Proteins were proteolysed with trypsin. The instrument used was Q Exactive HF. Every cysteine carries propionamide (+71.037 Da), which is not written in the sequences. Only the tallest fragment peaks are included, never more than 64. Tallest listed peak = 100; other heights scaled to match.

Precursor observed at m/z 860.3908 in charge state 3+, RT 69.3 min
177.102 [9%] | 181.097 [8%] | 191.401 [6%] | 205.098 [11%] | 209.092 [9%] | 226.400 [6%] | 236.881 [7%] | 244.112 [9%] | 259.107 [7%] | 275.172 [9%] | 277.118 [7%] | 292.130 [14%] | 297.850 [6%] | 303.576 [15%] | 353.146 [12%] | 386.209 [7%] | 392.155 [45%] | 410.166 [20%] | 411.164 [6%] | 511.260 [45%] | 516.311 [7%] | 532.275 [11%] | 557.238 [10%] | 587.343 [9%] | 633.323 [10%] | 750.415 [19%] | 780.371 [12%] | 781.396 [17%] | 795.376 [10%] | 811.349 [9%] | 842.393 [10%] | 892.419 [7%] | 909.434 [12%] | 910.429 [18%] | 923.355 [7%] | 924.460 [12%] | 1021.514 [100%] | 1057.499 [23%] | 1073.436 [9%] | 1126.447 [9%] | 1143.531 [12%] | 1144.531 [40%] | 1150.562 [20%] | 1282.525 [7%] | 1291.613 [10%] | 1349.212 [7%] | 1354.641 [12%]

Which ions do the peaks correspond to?
177.10 [internal-GF-CO], 205.10 [internal-GF], 259.11 [internal-FE-H2O], 277.12 [internal-FE], 292.13 [b2], 392.16 [internal-YGGN], 511.26 [y8++], 516.31 [y4], 587.34 [y5], 750.42 [y6], 811.35 [b7], 923.36 [b8-NH3], 924.46 [y7], 1021.51 [y8], 1126.45 [b10], 1144.53 [y20++], 1150.56 [y9], 1282.53 [b12], 1354.64 [y11]

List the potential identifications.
{"YQYGGNQEGEVGFEPCYAEVLR": 0.99}
Probable second peptide in the scan: EPGSGFSFEFTEQQK, charge 2, m/z 859.39; its peaks: 275.17 [y2], 532.28 [y4], 633.32 [y5], 909.43 [y7], 1143.53 [y9]